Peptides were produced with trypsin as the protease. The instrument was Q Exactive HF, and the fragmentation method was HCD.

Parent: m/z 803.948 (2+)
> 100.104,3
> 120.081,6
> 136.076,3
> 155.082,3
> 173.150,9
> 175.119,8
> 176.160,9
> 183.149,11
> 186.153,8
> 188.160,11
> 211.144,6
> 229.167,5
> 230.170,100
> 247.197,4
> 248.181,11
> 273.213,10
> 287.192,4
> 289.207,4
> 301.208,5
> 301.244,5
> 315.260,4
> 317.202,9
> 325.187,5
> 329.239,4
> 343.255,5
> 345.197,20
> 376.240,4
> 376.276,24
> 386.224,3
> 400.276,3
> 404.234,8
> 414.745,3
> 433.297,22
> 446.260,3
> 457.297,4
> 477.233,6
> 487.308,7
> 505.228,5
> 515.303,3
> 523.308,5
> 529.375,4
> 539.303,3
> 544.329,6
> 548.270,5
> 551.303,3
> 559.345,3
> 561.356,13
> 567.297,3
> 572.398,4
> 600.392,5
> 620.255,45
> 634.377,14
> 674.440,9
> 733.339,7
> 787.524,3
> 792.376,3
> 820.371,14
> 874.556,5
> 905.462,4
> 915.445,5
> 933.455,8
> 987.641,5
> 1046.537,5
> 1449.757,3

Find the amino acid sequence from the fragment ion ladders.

Since the precursor at m/z 803.948 has charge 2+, its neutral mass is 1605.881 Da.

Beginning at water plus a proton (19.018), read the y ions from the C-terminus:
y1 376.276: +357.258 = K(+229.16)
y2 433.297: +57.021 = G
y3 561.356: +128.059 = Q
y4 674.440: +113.084 = L/I
y5 787.524: +113.084 = L/I
y6 874.556: +87.032 = S
y7 987.641: +113.085 = L/I
What remains between the final y ion and the whole peptide (MH+)? 619.25 = an unresolved gap

b ladder, starting at 1.007 for a proton, read from the N-terminus:
b1 345.197: +344.190 = D with the terminal +229.16
b2 505.228: +160.031 = C(+57.02)
b3 620.255: +115.027 = D
b4 733.339: +113.084 = L/I
b5 820.371: +87.032 = S
b6 933.455: +113.084 = L/I
b7 1046.537: +113.082 = L/I
From the last b ion to the whole peptide (MH+ - H2O): 542.34 = an unresolved gap

The matched sequence, (+229.16)-DC(+57.02)DLSIIQGK(+229.16), has a theoretical mass of 1605.880 Da. The masses do not tell L from I, so that choice is not read from the ladders.

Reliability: 99%
Matched peaks: 230.170 [intact tag] | 317.202 [a1] | 345.197 [b1] | 376.276 [y1] | 433.297 [y2] | 477.233 [a2] | 505.228 [b2] | 544.329 [y3-NH3] | 561.356 [y3] | 620.255 [b3] | 674.440 [y4] | 733.339 [b4] | 787.524 [y5] | 792.376 [a5] | 820.371 [b5] | 874.556 [y6] | 905.462 [a6] | 915.445 [b6-H2O] | 933.455 [b6] | 987.641 [y7] | 1046.537 [b7]